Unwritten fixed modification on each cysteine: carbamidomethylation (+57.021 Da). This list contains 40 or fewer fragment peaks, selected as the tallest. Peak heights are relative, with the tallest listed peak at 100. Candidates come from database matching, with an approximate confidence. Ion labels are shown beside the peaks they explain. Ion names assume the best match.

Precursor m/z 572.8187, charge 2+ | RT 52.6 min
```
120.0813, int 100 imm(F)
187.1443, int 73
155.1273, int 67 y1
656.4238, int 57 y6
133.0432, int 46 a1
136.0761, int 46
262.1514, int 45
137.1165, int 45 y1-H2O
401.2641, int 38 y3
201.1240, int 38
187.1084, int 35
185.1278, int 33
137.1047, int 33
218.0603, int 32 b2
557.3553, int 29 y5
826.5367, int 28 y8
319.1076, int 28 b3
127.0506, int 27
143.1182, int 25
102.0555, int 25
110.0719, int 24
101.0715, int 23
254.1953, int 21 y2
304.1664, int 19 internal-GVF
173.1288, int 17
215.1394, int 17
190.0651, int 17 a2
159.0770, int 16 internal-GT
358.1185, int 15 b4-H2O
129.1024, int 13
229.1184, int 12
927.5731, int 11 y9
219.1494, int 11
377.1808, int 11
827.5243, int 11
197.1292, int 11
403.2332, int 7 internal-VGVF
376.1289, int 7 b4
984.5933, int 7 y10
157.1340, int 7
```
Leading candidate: CGTGIVGVFVK(+8.01)
Probability: 99%
Other possibilities: -
Modifications: a heavy SILAC label on K11
Monoisotopic mass: 1143.6202 Da
Intensity explained: 52%
Protein match: PDZ and LIM domain protein 1 (PDLIM1, O00151)
Measured neutral mass: 1143.623 Da
Order not fixed by the main ion series: G7-V8

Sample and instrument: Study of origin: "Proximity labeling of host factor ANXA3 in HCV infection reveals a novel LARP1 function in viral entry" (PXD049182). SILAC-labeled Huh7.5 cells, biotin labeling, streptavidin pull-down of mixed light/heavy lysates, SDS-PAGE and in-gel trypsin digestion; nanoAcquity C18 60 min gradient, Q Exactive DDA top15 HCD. Sample details: organism: Homo sapiens; hepatitis C virus; strain: Huh7.5; material: cell lysate streptavidin pull-down; extract: biotinylated proteins, streptavidin enrichment, in-gel trypsin digest. Proteins were digested with trypsin. Peptides were fragmented with HCD and the spectra were recorded on Q Exactive.